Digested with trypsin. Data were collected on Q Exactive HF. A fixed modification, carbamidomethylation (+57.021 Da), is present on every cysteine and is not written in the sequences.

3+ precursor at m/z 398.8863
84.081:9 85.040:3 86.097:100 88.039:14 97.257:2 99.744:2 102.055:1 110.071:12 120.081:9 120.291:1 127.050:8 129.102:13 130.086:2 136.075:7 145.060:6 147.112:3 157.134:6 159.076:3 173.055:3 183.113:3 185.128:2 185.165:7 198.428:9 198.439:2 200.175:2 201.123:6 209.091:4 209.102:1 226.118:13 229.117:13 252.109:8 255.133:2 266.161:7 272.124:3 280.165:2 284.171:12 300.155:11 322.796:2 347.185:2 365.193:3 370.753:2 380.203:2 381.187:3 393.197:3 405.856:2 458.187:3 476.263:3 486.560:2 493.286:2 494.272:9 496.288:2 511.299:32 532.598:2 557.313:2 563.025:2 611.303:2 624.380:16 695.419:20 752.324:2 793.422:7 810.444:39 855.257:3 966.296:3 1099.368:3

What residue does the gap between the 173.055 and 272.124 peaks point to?
Gap of 99.069 observed, consistent with residue mass 99.068 for valine (V).

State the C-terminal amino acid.
Lysine, i.e. K.

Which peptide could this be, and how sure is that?
DGVIDAIINHK (high, 99%)

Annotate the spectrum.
{"immonium K-NH3": 84.08, "immonium L/I": 86.10, "a1": 88.04, "immonium H": 110.07, "y1-H2O": 129.10, "y1-NH3": 130.09, "a2": 145.06, "y1": 147.11, "internal AI-CO": 157.13, "b2": 173.06, "internal AI": 185.13, "internal ID-CO": 201.12, "internal ID": 229.12, "internal NH": 252.11, "y2-H2O": 266.16, "b3": 272.12, "y2": 284.17, "internal IDA": 300.16, "internal INH": 365.19, "y3-H2O": 380.20, "y3-NH3": 381.19, "y4-H2O": 493.29, "y4-NH3": 494.27, "y4": 511.30, "y5": 624.38, "y6": 695.42, "y7-NH3": 793.42, "y7": 810.44}

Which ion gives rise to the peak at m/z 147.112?
Ion: y1. m/z: 147.112. Corresponds to the last residue (K), charge 1+.

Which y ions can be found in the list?
y1, y2, y4, y5, y6 and y7.

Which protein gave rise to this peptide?
26S proteasome regulatory subunit RPN3 (G4LV41), residues 306 to 316.